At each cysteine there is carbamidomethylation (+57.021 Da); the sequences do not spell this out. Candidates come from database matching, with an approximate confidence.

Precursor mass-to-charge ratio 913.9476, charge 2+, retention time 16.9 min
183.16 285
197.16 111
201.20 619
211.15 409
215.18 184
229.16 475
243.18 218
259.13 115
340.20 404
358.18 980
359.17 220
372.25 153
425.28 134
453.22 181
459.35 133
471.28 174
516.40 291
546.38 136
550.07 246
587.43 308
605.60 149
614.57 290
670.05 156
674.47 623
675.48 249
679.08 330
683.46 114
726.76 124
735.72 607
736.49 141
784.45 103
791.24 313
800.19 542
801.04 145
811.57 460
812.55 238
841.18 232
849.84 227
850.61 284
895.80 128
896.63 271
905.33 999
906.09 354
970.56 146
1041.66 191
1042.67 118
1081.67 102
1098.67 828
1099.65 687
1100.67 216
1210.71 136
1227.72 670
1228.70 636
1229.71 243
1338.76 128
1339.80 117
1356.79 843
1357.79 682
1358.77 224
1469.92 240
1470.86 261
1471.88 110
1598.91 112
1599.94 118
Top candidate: EVEIEEGETHSAGGVRK (confidence 99%)
Molecular formula: C75H123N23O30
Monoisotopic mass: 1825.8806 Da
Mass error: +0.0 ppm
Matched intensity: 76%
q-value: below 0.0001
Protein's organism: Toxoplasma gondii
Order not fixed by the main ion series: E8-T9, G14-K17
Fragment matches: 459.35 y4, 516.40 y5, 587.43 y6, 674.47 y7, 811.57 y8, 1041.66 y10, 1098.67 y11, 550.07 y11²⁺, 1227.72 y12, 614.57 y12²⁺, 1356.79 y13, 679.08 y13²⁺, 1469.92 y14, 735.72 y14²⁺, 1598.91 y15, 800.19 y15²⁺, 849.84 y16²⁺, 229.16 b2, 358.18 b3, 471.28 b4, 1081.67 y11-NH3, 1210.71 y12-NH3, 1338.76 y13-H2O, 670.05 y13-H2O²⁺, 211.15 b2-H2O, 340.20 b3-H2O, 453.22 b4-H2O, 201.20 a2, 905.33 precursor-H2O²⁺, 359.17 b3+i, 675.48 y7+i, 812.55 y8+i, 1042.67 y10+i, 1099.65 y11+i, 1228.70 y12+i, 1339.80 y13-H2O+i, 1357.79 y13+i, 1470.86 y14+i, 1599.94 y15+i

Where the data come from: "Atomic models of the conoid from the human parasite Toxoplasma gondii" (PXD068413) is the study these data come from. Sample organism: Toxoplasma gondii. Protein cleavage by trypsin. The instrument used was Orbitrap Eclipse. Low-resolution MS/MS; allow 0.5 m/z on fragment masses.